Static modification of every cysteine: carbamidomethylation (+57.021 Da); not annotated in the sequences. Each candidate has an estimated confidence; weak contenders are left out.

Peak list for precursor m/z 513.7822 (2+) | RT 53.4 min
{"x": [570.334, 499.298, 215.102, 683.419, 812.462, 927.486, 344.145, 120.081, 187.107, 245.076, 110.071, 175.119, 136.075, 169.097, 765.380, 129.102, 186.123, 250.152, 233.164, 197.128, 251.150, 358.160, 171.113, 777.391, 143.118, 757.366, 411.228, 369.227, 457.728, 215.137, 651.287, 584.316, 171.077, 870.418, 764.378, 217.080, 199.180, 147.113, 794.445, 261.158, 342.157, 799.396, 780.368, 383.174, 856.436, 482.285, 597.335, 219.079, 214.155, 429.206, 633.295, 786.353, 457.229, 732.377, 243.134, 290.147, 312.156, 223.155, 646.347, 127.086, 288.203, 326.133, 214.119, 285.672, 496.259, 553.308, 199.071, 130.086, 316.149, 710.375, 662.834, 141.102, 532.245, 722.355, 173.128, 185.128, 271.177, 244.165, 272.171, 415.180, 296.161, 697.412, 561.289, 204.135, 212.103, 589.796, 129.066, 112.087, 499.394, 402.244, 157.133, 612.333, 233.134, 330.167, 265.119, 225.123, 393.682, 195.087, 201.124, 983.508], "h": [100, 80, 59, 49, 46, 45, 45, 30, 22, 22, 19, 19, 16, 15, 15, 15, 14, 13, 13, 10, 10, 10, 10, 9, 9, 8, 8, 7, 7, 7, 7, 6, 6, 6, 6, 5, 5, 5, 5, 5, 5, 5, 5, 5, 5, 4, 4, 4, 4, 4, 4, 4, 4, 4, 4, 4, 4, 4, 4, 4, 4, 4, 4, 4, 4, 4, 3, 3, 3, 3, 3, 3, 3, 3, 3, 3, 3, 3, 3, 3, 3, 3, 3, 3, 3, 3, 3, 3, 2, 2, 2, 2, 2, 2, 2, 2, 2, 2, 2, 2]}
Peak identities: [(175.12, "y1 +R"), (288.20, "y2 +I"), (402.24, "y3 +N"), (499.30, "y4 +P"), (250.15, "y4++"), (570.33, "y5 +A"), (285.67, "y5++"), (683.42, "y6 +I"), (812.46, "y7 +E"), (927.49, "y8 +D"), (215.10, "b2 +VD"), (344.15, "b3 +E"), (457.23, "b4 +I"), (271.18, "y2-NH3"), (553.31, "y5-NH3"), (794.45, "y7-H2O"), (326.13, "b3-H2O"), (187.11, "a2"), (316.15, "a3"), (141.10, "int. AP-CO"), (157.13, "int. IA-CO"), (169.10, "int. AP"), (185.13, "int. IA"), (212.10, "int. PN"), (215.14, "int. EI-CO"), (217.08, "int. DE-CO"), (225.12, "int. EI-H2O"), (243.13, "int. EI"), (245.08, "int. DE"), (358.16, "int. DEI"), (112.09, "R-NH3 immonium")]
Rank 1: VDEIAPNIR
Assignment confidence: 0.99
Modified residues: none
Molecular formula: C44H75N13O15
Theoretical neutral mass: 1025.5506 Da
Intensity explained: 60%
Cleavages seen: 8 of 8
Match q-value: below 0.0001
Observed mass: 1025.550 Da
Order taken from the database: none

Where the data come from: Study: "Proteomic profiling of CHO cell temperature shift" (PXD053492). The origin of the sample is Cricetulus griseus. Conditions of this sample: strain: CHO-K1 (monoclonal antibody producing); material: cells; medium: SFM-II; treatment: 37 °C (no shift). Protein cleavage by trypsin. MS instrument: Orbitrap Eclipse | fragmentation: HCD.